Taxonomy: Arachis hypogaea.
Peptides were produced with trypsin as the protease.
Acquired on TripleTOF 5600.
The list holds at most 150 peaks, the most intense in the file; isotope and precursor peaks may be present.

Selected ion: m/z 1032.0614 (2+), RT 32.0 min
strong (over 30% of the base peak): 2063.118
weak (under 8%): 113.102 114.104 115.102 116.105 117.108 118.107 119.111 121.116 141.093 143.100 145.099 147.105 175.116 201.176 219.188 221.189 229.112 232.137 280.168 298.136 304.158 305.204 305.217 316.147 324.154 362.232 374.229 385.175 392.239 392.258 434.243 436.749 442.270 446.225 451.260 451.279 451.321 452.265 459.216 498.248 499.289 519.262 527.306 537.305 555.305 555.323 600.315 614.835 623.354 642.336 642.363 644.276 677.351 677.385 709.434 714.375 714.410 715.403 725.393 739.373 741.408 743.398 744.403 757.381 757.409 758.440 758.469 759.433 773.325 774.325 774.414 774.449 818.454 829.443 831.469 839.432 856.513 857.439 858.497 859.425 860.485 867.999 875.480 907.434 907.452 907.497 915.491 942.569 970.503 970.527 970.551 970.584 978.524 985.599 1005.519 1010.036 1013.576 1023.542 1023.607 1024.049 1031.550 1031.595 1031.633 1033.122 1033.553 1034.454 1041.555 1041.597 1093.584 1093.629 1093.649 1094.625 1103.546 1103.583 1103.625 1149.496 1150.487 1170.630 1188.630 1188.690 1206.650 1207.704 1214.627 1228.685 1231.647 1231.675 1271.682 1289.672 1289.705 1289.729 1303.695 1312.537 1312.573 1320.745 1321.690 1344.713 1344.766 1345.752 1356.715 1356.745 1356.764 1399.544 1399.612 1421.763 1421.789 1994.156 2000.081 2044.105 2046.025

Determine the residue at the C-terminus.
Arginine, symbol R.

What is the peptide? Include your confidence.
(+304.21)-SYSTNLAFTPPEYLR, probability 0.99

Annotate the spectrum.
{"113.102": "reporter", "114.104": "reporter", "115.102": "reporter", "116.105": "reporter", "117.108": "reporter", "118.107": "reporter", "119.111": "reporter", "121.116": "reporter", "175.116": "y1", "392.239": "b1", "434.243": "y3-17", "451.260": "y3", "527.306": "a2", "537.305": "b2-18", "555.305": "b2", "642.336": "b3", "677.351": "y5", "725.393": "b4-18", "743.398": "b4", "757.381": "y6-17", "774.414": "y6", "829.443": "a5", "839.432": "b5-18", "857.439": "b5", "875.480": "y7", "970.527": "b6", "1005.519": "y8-17", "1023.542": "p-17^2", "1024.049": "p-17^2 13C", "1041.555": "b7", "1093.584": "y9", "1170.630": "b8-18", "1188.630": "b8", "1206.650": "y10", "1271.682": "b9-18", "1289.672": "b9", "1303.695": "y11-17", "1421.763": "y12"}

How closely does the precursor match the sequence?
Since the calculated m/z is 1032.0412, the error works out to +19.6 ppm.